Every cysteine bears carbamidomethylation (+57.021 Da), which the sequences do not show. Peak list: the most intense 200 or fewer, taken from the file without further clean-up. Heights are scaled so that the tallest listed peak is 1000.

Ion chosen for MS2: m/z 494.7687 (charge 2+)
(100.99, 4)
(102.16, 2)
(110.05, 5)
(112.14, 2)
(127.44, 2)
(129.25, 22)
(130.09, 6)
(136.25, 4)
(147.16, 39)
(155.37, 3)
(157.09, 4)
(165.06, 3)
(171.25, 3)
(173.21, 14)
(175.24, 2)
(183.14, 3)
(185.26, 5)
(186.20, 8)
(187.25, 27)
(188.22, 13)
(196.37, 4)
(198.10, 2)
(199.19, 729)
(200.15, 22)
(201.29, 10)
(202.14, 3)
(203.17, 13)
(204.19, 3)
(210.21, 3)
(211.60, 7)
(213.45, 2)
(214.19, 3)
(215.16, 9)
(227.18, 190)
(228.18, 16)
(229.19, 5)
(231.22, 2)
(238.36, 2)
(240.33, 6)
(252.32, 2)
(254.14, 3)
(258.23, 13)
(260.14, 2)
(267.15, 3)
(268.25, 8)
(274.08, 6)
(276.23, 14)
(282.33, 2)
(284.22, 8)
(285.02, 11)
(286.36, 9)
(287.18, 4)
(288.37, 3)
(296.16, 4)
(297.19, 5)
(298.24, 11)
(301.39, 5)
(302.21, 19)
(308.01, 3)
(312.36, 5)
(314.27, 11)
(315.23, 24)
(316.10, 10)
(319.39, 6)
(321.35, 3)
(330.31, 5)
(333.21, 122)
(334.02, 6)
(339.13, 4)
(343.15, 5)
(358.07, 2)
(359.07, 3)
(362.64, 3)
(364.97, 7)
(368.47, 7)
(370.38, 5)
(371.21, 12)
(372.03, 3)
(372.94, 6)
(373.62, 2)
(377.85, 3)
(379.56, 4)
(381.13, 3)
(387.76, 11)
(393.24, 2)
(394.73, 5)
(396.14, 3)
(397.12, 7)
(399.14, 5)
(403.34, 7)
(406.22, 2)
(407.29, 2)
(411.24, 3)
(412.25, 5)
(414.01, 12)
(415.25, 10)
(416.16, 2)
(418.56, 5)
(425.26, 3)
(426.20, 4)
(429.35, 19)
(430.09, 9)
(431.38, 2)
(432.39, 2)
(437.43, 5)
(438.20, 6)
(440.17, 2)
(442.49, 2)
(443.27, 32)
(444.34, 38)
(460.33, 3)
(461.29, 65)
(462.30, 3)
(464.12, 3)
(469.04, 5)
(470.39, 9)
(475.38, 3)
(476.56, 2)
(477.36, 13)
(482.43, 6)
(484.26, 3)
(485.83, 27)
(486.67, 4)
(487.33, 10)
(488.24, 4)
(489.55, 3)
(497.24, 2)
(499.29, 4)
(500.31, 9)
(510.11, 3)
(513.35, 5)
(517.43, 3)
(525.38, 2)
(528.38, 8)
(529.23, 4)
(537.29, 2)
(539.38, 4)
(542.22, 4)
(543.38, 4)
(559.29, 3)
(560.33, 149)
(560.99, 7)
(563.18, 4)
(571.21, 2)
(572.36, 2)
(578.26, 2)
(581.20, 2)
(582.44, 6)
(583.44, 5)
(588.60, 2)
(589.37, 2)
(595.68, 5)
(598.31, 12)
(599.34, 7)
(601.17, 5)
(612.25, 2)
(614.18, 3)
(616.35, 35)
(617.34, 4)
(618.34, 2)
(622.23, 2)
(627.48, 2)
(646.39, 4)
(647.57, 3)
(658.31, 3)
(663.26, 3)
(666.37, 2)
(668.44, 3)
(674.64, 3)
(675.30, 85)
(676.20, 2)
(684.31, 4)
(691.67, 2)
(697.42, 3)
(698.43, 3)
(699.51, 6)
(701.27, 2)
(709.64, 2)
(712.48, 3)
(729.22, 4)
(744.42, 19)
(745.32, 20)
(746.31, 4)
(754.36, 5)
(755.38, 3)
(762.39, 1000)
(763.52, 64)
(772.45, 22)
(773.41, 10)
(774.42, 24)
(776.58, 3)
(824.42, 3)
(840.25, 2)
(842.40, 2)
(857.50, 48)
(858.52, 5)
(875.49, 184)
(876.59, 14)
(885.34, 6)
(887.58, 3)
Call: LLSDVQGEK (secure)
Molecular formula: C42H73N11O16; Calculated monoisotopic mass: 987.5237 Da; Share of listed intensity explained: 74%; Bond coverage: 7 of 8; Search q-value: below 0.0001
Explained peaks: 762.39 (y7) | 199.19 (a2) | 227.18 (b2) | 875.49 (y8) | 560.33 (y5) | 333.21 (y3) | 675.30 (y6) | 461.29 (y4) | 763.52 (y7 iso1) | 857.50 (y8-H2O) | 147.16 (y1) | 444.34 (y4-NH3) | 443.27 (y4-H2O) | 485.83 (parent-H2O++) | 315.23 (y3-H2O) | 129.25 (y1-H2O) | 876.59 (y8 iso1) | 858.52 (y8-H2O iso1) | 462.30 (y4 iso1) | 676.20 (y6 iso1)

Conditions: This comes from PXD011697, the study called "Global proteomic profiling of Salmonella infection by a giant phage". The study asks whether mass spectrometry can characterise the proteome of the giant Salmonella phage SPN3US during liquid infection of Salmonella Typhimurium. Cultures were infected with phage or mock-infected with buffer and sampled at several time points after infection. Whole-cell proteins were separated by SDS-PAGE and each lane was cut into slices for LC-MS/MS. The sample: organism: Salmonella enterica serovar Typhimurium; material: cells; medium: M9CA medium with glucose. Enzymatic digestion was performed using trypsin. The experiment used Orbitrap Fusion Lumos as its mass spectrometer. Fragment tolerance: 0.5 m/z.